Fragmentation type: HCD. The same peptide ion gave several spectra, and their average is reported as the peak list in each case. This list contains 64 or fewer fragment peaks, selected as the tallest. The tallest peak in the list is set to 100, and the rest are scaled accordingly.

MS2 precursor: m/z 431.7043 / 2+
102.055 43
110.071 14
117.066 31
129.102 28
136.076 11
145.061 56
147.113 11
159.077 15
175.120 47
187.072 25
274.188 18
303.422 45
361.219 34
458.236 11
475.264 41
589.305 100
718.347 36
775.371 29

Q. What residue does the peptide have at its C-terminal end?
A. Residue: arginine (R).

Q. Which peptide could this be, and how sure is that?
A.
1. SGENNSVR (almost certain, 99%)

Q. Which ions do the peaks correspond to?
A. y(5) 589.305, b(2) 145.061, y(1) 175.120, imm E 102.055, y(4) 475.264, y(6) 718.347, y(3) 361.219, a(2) 117.066, y(7) 775.371, GE internal 187.072, y(2) 274.188, GE-CO internal 159.077, y(4)-NH3 458.236